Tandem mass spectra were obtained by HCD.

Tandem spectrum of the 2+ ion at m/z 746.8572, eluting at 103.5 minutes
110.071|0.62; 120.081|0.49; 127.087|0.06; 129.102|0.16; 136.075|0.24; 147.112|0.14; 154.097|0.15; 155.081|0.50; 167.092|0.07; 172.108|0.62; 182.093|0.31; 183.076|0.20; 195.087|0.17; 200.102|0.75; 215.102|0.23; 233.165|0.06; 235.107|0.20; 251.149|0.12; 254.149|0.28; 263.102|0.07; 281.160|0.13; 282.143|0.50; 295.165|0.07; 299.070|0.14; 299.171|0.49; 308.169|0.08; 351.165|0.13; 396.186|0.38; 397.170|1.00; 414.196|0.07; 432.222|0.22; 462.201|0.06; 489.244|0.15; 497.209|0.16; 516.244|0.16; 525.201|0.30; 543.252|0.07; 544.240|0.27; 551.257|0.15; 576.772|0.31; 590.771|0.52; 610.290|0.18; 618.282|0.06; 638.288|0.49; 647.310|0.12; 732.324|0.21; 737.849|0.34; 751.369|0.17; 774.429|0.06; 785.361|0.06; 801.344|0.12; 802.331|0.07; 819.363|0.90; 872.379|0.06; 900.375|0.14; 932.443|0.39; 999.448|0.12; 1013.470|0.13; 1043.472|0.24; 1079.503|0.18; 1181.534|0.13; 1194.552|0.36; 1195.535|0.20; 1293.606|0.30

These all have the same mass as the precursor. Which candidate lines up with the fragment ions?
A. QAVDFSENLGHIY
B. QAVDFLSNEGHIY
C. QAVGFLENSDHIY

It is B, QAVDFLSNEGHIY. b and y ion matches: 11 for A, 13 for B and 7 for C.

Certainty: very high
Marked peaks:
b4-NH3 397.170
y7 819.363
b2 200.102
a2 172.108
imm. H 110.071
b11-H2O²⁺ 590.771
b3-NH3 282.143
imm. F 120.081
b3 299.171
y8 932.443
b4-H2O 396.186
p-H2O²⁺ 737.849
b2-H2O 182.093
y11 1293.606
b5-NH3 544.240
imm. Y 136.075
b10-H2O 1043.472
internal VD 215.102
y3 432.222
y6 732.324
b2-NH3 183.076
internal DF-CO 235.107
y9 1079.503
internal GH 195.087
y4 489.244
b3-H2O 281.160
y7-H2O 801.344
y11²⁺ 647.310
internal HI 251.149
internal GHI 308.169
b4 414.196
internal GH-CO 167.092
internal DF 263.102
b5-H2O 543.252
y7-NH3 802.331
y2 295.165
y5 618.282